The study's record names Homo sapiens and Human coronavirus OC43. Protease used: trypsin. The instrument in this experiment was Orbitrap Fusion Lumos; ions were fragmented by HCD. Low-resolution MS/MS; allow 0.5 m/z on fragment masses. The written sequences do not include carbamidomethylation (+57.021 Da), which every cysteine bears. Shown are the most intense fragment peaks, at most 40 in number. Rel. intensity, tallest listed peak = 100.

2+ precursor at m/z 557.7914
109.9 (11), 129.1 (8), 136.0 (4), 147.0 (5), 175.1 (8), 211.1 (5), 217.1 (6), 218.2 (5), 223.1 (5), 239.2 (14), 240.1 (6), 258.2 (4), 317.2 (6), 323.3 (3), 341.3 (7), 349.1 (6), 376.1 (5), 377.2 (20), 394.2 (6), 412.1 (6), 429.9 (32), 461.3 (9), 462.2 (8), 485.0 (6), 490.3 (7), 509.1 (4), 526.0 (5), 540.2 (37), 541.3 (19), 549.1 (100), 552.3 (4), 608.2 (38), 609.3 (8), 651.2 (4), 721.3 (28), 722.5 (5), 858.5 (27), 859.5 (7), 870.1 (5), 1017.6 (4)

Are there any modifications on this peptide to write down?
Nope.

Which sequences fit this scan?
QQHIFNTAR
Confidence: high

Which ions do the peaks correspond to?
imm H 109.9 | y1 175.1 | b2-18 239.2 | b3-18 376.1 | b3-17 377.2 | b3 394.2 | y7^2+ 429.9 | y4 461.3 | b4-17 490.3 | p-18^2+ 549.1 | y5 608.2 | y5 13C 609.3 | y6 721.3 | y6 13C 722.5 | y7 858.5 | y7 13C 859.5

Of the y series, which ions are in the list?
y1, y4, y5, y6 and y7.

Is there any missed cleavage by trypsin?
No, none.

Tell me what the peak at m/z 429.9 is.
The identity of the m/z 429.9 peak is y7^2+: the last 7 residues (HIFNTAR), charge 2+.